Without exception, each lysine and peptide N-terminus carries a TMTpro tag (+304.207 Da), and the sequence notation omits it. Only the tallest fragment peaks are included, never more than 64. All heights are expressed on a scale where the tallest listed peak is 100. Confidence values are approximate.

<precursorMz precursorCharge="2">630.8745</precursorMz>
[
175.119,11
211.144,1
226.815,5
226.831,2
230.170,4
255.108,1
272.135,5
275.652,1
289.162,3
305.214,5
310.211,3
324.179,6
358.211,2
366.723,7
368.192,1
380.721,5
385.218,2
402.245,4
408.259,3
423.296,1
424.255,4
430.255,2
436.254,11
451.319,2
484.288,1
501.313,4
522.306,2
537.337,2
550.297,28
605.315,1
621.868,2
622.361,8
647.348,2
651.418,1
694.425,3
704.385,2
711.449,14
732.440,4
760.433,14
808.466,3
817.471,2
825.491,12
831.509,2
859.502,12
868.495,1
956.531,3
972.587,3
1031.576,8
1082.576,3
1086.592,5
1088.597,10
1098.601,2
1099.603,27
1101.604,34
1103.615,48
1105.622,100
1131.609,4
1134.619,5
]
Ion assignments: 175.119 y1+ +R, 289.162 y2+ +N, 402.245 y3+ +I, 501.313 y4+ +V, 711.449 y6+ +PI, 825.491 y7+ +N, 436.254 b1+ +M, 550.297 b2+ +N, 647.348 b3+ +P, 760.433 b4+ +I, 859.502 b5+ +V, 972.587 b6+ +I, 272.135 y2-NH3+, 385.218 y3-NH3+, 484.288 y4-NH3+, 694.425 y6-NH3+, 808.466 y7-NH3+, 408.259 a1+, 522.306 a2+, 732.440 a4+, 831.509 a5+, 621.868 precursor-H2O++, 622.361 precursor-NH3++, 310.211 int(PIV), 423.296 int(PIVI), 424.255 int(NPIV), 537.337 int(PIVIN), 305.214 cleaved tag
Peptide call: MNPIVINR - 99%
PTMs: only the fixed ones
Monoisotopic mass: 1259.7345 Da
Mass error: -0.0 ppm
Explained intensity: 36%
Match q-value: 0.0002
Precursor neutral mass: 1259.734 Da

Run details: enzyme=trypsin. The instrument used was Orbitrap Fusion Lumos.